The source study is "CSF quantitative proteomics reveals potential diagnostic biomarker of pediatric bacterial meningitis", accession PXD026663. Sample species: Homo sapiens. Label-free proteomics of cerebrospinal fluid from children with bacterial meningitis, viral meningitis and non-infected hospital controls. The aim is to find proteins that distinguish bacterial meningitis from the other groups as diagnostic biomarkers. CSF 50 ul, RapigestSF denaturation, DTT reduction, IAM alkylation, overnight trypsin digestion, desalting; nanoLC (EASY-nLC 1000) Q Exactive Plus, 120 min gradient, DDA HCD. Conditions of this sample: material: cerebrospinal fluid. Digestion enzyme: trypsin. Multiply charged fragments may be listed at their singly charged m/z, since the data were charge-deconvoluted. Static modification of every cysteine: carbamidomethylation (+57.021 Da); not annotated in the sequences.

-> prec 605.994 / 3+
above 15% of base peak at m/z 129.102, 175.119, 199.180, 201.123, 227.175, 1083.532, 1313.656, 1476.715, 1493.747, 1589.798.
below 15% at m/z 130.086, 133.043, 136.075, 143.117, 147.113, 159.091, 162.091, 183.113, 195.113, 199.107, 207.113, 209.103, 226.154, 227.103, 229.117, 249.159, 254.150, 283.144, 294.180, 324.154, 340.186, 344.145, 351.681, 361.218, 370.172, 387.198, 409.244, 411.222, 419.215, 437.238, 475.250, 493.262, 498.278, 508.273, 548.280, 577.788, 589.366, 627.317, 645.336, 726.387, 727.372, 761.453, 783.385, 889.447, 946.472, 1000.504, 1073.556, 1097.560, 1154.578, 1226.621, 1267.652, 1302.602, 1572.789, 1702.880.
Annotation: 175.119 [y1 +R], 361.218 [y3 +SV], 498.278 [y4 +H], 627.317 [y5 +E], 726.387 [y6 +V], 889.447 [y7 +Y], 946.472 [y8 +G], 1083.532 [y9 +H], 1154.578 [y10 +A], 577.788 [y10^2], 1267.652 [y11 +I], 1493.747 [y13 +PE], 226.154 [b2 +PK], 1476.715 [y13-17], 1572.789 [y14-18], 324.154 [PPE internal], 340.186 [PEI internal], 411.222 [PEIA internal], 437.238 [PPEI internal], 508.273 [PPEIA internal], 548.280 [PEIAH internal], 645.336 [PPEIAH internal], 136.075 [imm Y]
Assignment: PKPPEIAHGYVEHSVR
Confidence in the match: 90%
PTMs: none
Chemical formula: C82H126N24O23
Calculated mass: 1814.9428 Da
Intensity explained: 39%
Bonds covered: 12 of 15
Source protein: Haptoglobin (HP, P00738)
Observed mass: 1814.960 Da
Peptide ends: one end was not made by the enzyme
Order not shown by the fragments: P1-K2, P4-E5, S14-V15